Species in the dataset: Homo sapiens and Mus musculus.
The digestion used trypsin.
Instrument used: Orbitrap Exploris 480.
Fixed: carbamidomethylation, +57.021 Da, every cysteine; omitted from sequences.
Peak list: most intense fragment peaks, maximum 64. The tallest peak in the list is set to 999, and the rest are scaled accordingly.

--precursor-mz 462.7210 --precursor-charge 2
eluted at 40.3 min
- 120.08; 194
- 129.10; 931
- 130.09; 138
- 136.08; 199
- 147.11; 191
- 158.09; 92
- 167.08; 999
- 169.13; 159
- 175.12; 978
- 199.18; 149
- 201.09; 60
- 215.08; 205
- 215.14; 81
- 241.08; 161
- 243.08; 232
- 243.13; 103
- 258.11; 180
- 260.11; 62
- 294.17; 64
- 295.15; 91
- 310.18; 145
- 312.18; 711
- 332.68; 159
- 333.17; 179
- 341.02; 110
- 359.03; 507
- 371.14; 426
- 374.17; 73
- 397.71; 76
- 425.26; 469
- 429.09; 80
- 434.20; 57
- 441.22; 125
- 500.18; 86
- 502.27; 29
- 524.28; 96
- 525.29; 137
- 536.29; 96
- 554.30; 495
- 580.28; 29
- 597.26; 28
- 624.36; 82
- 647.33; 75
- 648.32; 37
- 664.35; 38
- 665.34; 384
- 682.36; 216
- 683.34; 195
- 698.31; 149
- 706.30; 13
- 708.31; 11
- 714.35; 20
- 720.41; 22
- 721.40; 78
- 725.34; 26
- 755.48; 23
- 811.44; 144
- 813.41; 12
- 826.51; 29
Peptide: [-17.0265]-QMQEIHR - very strong, 99%
Mods: cyclisation to pyroglutamate on the N-terminus
Precursor mass error: -1.0 ppm
Intensity explained: 49%
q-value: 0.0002
Order taken from the database: none
What each peak is: y1+ = 175.12 | y2+ = 312.18 | y4+ = 554.30 | y3+ = 425.26 | b3+ = 371.14 | y5-NH3+ = 665.34 | b2+ = 243.08 | y5+ = 682.36 | a2+ = 215.08 | internal QE = 258.11 | y5-NH3++ = 333.17 | y5-H2O++ = 332.68 | internal EI = 243.13 | y4-H2O+ = 536.29 | y1-NH3+ = 158.09 | y2-NH3+ = 295.15 | b4+ = 500.18 | internal EI-CO = 215.14 | y2-H2O+ = 294.17 | internal MQ = 260.11 | y5-H2O+ = 664.35 | y6+ = 813.41